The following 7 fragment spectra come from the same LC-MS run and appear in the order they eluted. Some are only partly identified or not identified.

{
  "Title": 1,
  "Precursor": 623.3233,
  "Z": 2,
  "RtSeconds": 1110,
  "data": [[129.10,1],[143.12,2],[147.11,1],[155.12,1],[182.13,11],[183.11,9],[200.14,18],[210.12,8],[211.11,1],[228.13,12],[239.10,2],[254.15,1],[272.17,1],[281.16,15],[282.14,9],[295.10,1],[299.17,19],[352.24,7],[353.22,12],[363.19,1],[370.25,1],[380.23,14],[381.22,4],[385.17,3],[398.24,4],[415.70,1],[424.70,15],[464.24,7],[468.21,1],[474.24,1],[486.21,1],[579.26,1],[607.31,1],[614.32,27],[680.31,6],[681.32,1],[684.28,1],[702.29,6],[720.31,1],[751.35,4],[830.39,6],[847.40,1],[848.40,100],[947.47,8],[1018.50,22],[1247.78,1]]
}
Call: QVAVPATDTTDK - confident, 99%
Labelled peaks: 129.10 is y_1-H2O, 147.11 is y_1, 200.14 is a_2, 210.12 is b_2-H2O, 211.11 is b_2-NH3, 228.13 is b_2, 281.16 is b_3-H2O, 282.14 is b_3-NH3, 299.17 is b_3, 363.19 is y_3, 380.23 is b_4-H2O, 385.17 is int. PATD, 398.24 is b_4, 415.70 is y_8-H2O^2, 424.70 is y_8^2, 464.24 is y_4, 474.24 is y_9^2, 579.26 is y_5, 614.32 is precursor-H2O^2, 680.31 is y_6, 751.35 is y_7, 830.39 is y_8-H2O, 848.40 is y_8, 947.47 is y_9, 1018.50 is y_10

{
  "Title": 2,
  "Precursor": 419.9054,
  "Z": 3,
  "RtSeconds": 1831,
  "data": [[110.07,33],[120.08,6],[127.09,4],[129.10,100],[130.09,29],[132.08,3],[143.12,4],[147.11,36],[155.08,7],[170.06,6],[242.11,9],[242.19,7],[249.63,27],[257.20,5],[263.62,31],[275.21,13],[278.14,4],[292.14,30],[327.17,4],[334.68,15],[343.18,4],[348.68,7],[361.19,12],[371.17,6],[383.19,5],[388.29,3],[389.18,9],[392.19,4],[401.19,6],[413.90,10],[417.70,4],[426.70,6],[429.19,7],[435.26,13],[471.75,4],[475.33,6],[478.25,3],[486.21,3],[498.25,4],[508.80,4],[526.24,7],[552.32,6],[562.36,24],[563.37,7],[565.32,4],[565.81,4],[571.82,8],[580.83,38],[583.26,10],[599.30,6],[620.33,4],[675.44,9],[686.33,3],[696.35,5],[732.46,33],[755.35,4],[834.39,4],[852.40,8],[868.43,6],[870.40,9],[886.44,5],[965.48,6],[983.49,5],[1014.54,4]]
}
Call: PGSFHGLSSLKK - confident, 99%
Labelled peaks: 110.07 is H immonium, 120.08 is F immonium, 127.09 is a_2, 129.10 is y_1-H2O, 130.09 is y_1-NH3, 147.11 is y_1, 155.08 is b_2, 242.11 is b_3, 242.19 is int. LK, 257.20 is y_2-H2O, 263.62 is b_5^2, 275.21 is y_2, 292.14 is b_6^2, 348.68 is b_7^2, 361.19 is a_4, 371.17 is b_4-H2O, 383.19 is b_8-H2O^2, 388.29 is y_3, 389.18 is b_4, 392.19 is b_8^2, 413.90 is precursor-H2O^3, 426.70 is b_9-H2O^2, 429.19 is int. GSFH, 435.26 is y_8^2, 475.33 is y_4, 498.25 is a_5, 508.80 is y_9^2, 526.24 is b_5, 552.32 is y_10^2, 562.36 is y_5, 571.82 is y_11-H2O^2, 580.83 is y_11^2, 583.26 is b_6, 675.44 is y_6, 696.35 is b_7, 732.46 is y_7, 852.40 is b_9-H2O, 965.48 is b_10-H2O, 983.49 is b_10

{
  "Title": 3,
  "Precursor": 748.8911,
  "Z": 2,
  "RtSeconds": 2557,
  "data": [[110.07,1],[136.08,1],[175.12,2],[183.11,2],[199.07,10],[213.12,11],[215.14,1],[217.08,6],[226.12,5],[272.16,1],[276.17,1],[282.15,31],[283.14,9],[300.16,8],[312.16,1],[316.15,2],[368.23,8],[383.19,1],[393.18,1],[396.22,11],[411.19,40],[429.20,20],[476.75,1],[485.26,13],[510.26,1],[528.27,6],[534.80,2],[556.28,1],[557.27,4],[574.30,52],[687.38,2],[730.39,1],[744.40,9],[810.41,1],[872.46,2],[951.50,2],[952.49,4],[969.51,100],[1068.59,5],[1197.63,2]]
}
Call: [Acetyl]-GLSEVPQGIPSNTR - confident, 99%
Labelled peaks: 175.12 is y_1, 199.07 is int. SE-H2O, 213.12 is b_2, 217.08 is int. SE, 226.12 is int. PQ, 272.16 is a_3, 276.17 is y_2, 282.15 is b_3-H2O, 283.14 is int. PQG, 300.16 is b_3, 316.15 is int. SEV, 396.22 is int. PQGI, 411.19 is b_4-H2O, 429.20 is b_4, 476.75 is y_9-NH3^2, 485.26 is y_9^2, 510.26 is b_5-H2O, 528.27 is b_5, 534.80 is y_10^2, 556.28 is y_5-H2O, 557.27 is y_5-NH3, 574.30 is y_5, 687.38 is y_6, 744.40 is y_7, 810.41 is b_8, 872.46 is y_8, 951.50 is y_9-H2O, 952.49 is y_9-NH3, 969.51 is y_9, 1068.59 is y_10, 1197.63 is y_11

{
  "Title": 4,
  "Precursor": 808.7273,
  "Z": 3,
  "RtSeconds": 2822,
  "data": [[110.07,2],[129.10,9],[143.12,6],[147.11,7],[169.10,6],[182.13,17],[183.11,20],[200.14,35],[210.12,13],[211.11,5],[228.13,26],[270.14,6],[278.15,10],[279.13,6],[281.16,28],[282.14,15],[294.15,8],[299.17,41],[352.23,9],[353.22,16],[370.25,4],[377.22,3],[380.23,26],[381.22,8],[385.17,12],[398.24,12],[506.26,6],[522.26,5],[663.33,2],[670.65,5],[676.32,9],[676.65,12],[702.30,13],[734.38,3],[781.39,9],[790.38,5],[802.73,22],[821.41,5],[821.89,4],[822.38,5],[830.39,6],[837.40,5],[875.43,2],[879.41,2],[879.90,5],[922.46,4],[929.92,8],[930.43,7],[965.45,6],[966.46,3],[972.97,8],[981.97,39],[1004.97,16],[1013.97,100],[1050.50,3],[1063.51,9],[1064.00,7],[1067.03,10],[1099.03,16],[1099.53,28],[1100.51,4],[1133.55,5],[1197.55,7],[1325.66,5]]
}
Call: QVAVPATDTTDKM[Oxidation]QTSLDEVMK - confident, 99%
Labelled peaks: 129.10 is y_1-H2O, 147.11 is y_1, 169.10 is int. PA, 200.14 is a_2, 210.12 is b_2-H2O, 211.11 is b_2-NH3, 228.13 is b_2, 270.14 is int. PAT, 278.15 is y_2, 281.16 is b_3-H2O, 282.14 is b_3-NH3, 299.17 is b_3, 370.25 is a_4, 377.22 is y_3, 380.23 is b_4-H2O, 381.22 is b_4-NH3, 385.17 is int. PATD, 398.24 is b_4, 506.26 is y_4, 663.33 is y_11^2, 734.38 is y_6, 802.73 is precursor-H2O^3, 821.41 is y_7, 821.89 is y_14^2, 822.38 is y_14^2 iso1, 837.40 is b_16-NH3^2, 879.41 is y_15^2, 879.90 is y_15^2 iso1, 922.46 is y_8, 929.92 is y_16^2, 965.45 is y_17^2, 981.97 is y_18-CH4SO^2, 1004.97 is y_18-H2O^2, 1013.97 is y_18^2, 1050.50 is y_9, 1063.51 is y_19^2, 1067.03 is y_20-CH4SO^2, 1099.03 is y_20^2, 1099.53 is b_11, 1133.55 is y_10-CH4SO, 1197.55 is y_10, 1325.66 is y_11

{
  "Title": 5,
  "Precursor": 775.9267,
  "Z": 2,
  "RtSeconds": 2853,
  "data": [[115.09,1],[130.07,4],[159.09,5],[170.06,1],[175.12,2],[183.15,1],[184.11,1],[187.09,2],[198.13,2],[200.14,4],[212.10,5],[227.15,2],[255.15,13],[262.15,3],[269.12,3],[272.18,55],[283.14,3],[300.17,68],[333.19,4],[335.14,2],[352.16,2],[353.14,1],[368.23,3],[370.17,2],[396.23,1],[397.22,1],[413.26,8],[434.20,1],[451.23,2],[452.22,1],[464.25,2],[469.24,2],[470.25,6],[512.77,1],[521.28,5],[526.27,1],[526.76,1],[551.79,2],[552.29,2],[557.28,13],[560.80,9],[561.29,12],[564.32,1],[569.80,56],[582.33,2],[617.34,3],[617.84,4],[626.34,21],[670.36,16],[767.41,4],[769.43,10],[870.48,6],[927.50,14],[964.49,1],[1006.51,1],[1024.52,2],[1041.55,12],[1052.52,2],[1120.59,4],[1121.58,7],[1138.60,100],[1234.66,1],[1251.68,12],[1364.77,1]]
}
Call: WLLPNGTVLSHASR - confident, 99%
Labelled peaks: 159.09 is W immonium, 175.12 is y_1, 184.11 is int. PN-CO, 212.10 is int. PN, 262.15 is y_2, 269.12 is int. PNG, 272.18 is a_2, 300.17 is b_2, 333.19 is y_3, 370.17 is int. PNGT, 413.26 is b_3, 464.25 is y_9^2, 469.24 is int. PNGTV, 470.25 is y_4, 512.77 is y_10-NH3^2, 521.28 is y_10^2, 557.28 is y_5, 560.80 is y_11-H2O^2, 561.29 is y_11-NH3^2, 569.80 is y_11^2, 582.33 is int. PNGTVL, 617.34 is y_12-H2O^2, 617.84 is y_12-NH3^2, 626.34 is y_12^2, 670.36 is y_6, 767.41 is precursor-NH3^2, 769.43 is y_7, 870.48 is y_8, 927.50 is y_9, 1024.52 is y_10-NH3, 1041.55 is y_10, 1120.59 is y_11-H2O, 1121.58 is y_11-NH3, 1138.60 is y_11, 1234.66 is y_12-NH3, 1251.68 is y_12, 1364.77 is y_13

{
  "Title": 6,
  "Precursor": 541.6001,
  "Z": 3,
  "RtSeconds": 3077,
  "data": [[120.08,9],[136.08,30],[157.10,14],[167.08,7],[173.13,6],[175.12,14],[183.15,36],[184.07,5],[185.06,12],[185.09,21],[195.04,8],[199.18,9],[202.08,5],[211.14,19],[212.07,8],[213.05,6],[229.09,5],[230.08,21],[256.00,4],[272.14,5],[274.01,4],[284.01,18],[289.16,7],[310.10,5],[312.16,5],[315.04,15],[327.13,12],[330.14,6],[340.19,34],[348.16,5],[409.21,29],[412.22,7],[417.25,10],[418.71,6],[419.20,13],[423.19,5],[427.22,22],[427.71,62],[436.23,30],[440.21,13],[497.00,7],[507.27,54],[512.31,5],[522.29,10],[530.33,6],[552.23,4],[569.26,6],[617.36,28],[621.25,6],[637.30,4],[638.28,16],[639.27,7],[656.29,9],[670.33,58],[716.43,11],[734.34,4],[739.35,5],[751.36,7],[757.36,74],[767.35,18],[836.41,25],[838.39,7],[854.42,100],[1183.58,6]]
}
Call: NN[Deamidated]PIESIPSYAFNR - tentative, 55% / N[Deamidated]NPIESIPSYAFNR - tentative, 40%
Same sequence; the site is what is uncertain.
Labelled peaks for the first candidate: 120.08 is F immonium, 136.08 is Y immonium, 157.10 is int. PS-CO, 167.08 is int. PS-H2O, 175.12 is y_1, 183.15 is int. PI-CO, 185.09 is int. PS, 202.08 is a_2, 211.14 is int. PI, 212.07 is b_2-H2O, 213.05 is b_2-NH3, 230.08 is b_2, 272.14 is y_2-NH3, 289.16 is y_2, 310.10 is b_3-NH3, 327.13 is b_3, 340.19 is int. PIE, 348.16 is int. PSY, 412.22 is a_4, 418.71 is y_7-H2O^2, 419.20 is y_3-NH3, 423.19 is b_4-NH3, 427.22 is int. PIES, 427.71 is y_7^2, 436.23 is y_3, 440.21 is b_4, 507.27 is y_4, 552.23 is b_5-NH3, 569.26 is b_5, 638.28 is b_6-H2O, 656.29 is b_6, 670.33 is y_5, 751.36 is b_7-H2O, 757.36 is y_6, 836.41 is y_7-H2O, 854.42 is y_7, 1183.58 is y_10

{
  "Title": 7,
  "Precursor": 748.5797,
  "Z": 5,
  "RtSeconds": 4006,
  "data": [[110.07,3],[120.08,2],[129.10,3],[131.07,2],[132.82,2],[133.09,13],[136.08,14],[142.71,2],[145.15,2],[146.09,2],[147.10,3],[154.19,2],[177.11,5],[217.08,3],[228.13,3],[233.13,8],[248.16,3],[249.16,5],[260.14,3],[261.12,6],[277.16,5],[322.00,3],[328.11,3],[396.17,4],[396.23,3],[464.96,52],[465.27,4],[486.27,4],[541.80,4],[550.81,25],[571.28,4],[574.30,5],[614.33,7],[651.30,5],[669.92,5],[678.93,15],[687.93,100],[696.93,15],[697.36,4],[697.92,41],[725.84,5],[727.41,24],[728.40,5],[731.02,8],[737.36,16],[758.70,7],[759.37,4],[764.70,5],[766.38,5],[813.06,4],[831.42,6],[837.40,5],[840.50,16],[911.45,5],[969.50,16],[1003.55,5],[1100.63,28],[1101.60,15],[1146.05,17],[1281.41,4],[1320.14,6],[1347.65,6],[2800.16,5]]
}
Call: PAHGAHWTENSLGN[Deamidated]SLHPTVTTISEPYIIQTHTK - tentative, 55% / PAHGAHWTEN[Deamidated]SLGNSLHPTVTTISEPYIIQTHTK - doubtful, 20% / PAHGAHWTENSLGNSLHPTVTTISEPYIIQTHTK at M+1 - doubtful, 15%
Labelled peaks for the first candidate: 110.07 is H immonium, 129.10 is y_1-H2O, 136.08 is Y immonium, 248.16 is y_2, 486.27 is y_4, 541.80 is y_9-H2O^2, 550.81 is y_9^2, 571.28 is b_6, 614.33 is y_5, 651.30 is b_12^2, 727.41 is y_6, 837.40 is b_24^3, 840.50 is y_7, 1003.55 is y_8, 1100.63 is y_9, 1320.14 is b_25^2

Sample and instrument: The sample was obtained from Homo sapiens. Digestion: trypsin. For these spectra the fragmentation method was HCD.